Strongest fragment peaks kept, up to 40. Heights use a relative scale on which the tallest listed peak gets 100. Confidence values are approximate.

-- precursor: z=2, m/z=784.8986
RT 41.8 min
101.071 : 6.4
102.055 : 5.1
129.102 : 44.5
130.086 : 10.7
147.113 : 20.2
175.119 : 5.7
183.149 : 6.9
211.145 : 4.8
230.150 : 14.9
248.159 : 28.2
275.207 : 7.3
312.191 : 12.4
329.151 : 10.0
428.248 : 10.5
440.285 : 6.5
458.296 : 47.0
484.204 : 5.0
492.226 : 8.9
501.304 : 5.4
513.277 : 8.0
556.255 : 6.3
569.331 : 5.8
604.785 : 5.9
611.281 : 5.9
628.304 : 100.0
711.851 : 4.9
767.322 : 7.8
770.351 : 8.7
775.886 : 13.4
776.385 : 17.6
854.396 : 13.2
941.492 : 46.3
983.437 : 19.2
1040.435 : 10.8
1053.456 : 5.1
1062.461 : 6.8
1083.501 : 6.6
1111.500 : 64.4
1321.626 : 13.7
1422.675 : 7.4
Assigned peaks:
101.071	Q immonium
102.055	E immonium
129.102	y1-H2O
130.086	y1-NH3
147.113	y1
183.149	int. PL-CO
211.145	int. PL
230.150	y2-H2O
248.159	y2
312.191	int. PLT
329.151	b3
440.285	y4-H2O
458.296	y4
484.204	int. PEEQ
492.226	b9^2
513.277	b5
556.255	b10^2
569.331	y5-NH3
604.785	b11^2
611.281	b6-NH3
628.304	b6
711.851	b13^2
775.886	parent-H2O^2
776.385	parent-NH3^2
854.396	b8
941.492	y8
983.437	b9
1083.501	a10
1111.500	b10
1321.626	b12
1422.675	b13
Likeliest peptide: RGDAIDPEEQPLTK (99%)
Mass error: -1.0 ppm
Cleavages seen: 9 of 13
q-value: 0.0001
Precursor neutral mass: 1567.783 Da
Residues the ladder does not order: R1-D3, A4-I5, P7-E8

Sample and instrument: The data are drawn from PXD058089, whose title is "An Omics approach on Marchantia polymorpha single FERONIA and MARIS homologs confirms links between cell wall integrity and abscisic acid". Sampled organism(s): Marchantia polymorpha. The sample: run type: fraction series; material: thallus with rhizoids; pooled conditions: Tak-1, Tak-2, Mpfer-1, Mpmri-1; extract: strong cation exchange fractionation; fraction: SCX fraction 7. Enzyme: trypsin. Instrument used: Q Exactive Plus. Fragmentation used: HCD.